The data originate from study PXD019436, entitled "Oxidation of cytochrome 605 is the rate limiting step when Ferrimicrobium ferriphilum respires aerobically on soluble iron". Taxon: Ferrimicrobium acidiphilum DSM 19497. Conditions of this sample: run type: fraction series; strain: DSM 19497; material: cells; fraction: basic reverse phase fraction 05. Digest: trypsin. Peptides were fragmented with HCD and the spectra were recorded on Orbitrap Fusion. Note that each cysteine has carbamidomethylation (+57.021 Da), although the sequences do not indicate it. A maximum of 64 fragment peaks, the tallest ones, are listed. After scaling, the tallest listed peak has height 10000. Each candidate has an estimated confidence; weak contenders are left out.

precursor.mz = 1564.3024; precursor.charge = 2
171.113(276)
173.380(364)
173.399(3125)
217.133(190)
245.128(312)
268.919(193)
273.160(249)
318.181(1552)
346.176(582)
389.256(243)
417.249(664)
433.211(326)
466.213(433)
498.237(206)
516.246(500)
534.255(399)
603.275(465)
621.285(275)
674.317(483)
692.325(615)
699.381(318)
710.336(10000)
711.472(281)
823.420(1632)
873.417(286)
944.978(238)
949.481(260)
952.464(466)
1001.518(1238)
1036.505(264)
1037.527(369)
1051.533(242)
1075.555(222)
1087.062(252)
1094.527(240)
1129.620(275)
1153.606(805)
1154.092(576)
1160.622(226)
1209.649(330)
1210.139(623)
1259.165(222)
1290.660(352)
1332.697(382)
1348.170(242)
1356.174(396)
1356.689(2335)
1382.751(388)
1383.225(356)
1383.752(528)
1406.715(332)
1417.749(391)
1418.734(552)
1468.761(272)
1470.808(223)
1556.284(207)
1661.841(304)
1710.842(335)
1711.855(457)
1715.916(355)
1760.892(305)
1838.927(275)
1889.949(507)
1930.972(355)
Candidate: AVFVPNASYSGPVKPSLSQFVELPFTSTSA (fairly high, 90%)
Modified residues: none
Elemental formula: C145H219N33O44
Calculated monoisotopic mass: 3126.5914 Da
Mass error: -0.4 ppm
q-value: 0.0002
Protein's organism: Ferrimicrobium acidiphilum
Order taken from the database: A1-V2, P5-A7, S8-Y9, G11-V13, P15-F20, P24-F25, T26-A30
Labelled peaks: 171.113 is b2; 217.133 is internal PF-CO; 245.128 is internal PF; 318.181 is b3; 346.176 is internal PFT; 389.256 is a4; 417.249 is b4; 433.211 is internal PFTS; 466.213 is y5; 534.255 is internal PFTST; 621.285 is internal PFTSTS; 692.325 is y7-H2O; 699.381 is b7; 710.336 is y7; 823.420 is y8; 949.481 is b9; 952.464 is y9; 1036.505 is b10; 1037.527 is y20-H2O²⁺; 1051.533 is y10; 1209.649 is b23²⁺; 1356.174 is y26²⁺; 1417.749 is b14; 1710.842 is y16; 1711.855 is y16 13C; 1838.927 is y17